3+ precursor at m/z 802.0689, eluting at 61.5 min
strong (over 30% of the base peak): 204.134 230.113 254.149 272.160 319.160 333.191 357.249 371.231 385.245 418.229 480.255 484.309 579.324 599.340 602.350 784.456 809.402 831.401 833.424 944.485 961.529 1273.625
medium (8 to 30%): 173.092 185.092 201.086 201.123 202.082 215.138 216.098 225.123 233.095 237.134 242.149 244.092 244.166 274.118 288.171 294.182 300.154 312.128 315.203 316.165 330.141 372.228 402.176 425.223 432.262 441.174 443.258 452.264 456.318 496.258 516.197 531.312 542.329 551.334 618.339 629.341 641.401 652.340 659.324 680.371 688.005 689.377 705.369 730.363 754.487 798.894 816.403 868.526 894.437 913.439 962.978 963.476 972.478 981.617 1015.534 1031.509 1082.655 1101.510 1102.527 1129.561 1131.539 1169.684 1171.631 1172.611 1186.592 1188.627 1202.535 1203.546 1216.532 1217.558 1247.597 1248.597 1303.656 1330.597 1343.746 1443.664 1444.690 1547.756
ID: TAGLHVTEYEDNLKQSWVWK - firm, 99%
Formula: C110H162N28O33 | Monoisotopic mass: 2403.1859 Da | Bond coverage: 18 of 19 | From protein: Electron transfer flavoprotein-ubiquinone oxidoreductase, mitochondrial (Etfdh, Q6UPE1) | Protein positions: 426-445
Peak assignments: y(2) +WK = 333.191 | y(3) +V = 432.262 | y(4) +W = 618.339 | y(5) +S = 705.369 | y(6) +Q = 833.424 | y(7) +K = 961.529 | y(10) +DNL = 1303.656 | y(10)++ = 652.340 | y(14)++ = 913.439 | y(15)++ +V = 962.978 | y(16)++ +H = 1031.509 | b(2) +TA = 173.092 | b(3) +G = 230.113 | b(5) +LH = 480.255 | b(6) +V = 579.324 | b(7) +T = 680.371 | b(8) +E = 809.402 | b(9) +Y = 972.478 | b(10) +E = 1101.510 | b(11) +D = 1216.532 | b(12) +N = 1330.597 | b(13) +L = 1443.664 | b(19)++ = 1129.561 | y(2)-NH3 = 316.165 | y(6)-NH3 = 816.403 | y(7)-NH3 = 944.485 | y(9)-NH3 = 1171.631 | int AGL = 242.149 | int QSW = 402.176 | y(15)++ isotope = 963.476
Likely interfering peptide: NSQSGNALTAYAMFK/2 at m/z 801.88, with b(2) = 202.082 | y(2) = 294.182 | b(3) = 330.141 | y(3) = 425.223 | y(4) = 496.258 | y(5) = 659.324 | y(7) = 831.401 | y(11) = 1186.592 | y(12) = 1273.625

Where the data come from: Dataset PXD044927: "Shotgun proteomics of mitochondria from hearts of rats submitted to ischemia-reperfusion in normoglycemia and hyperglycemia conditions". Biological source: Rattus norvegicus. Experimental condition: material: cardiac mitochondria; treatment: ex vivo ischemia-reperfusion; medium: hyperglycemic Krebs-Henseleit buffer. The enzyme used for digestion was trypsin. The mass spectrometer was Q Exactive HF.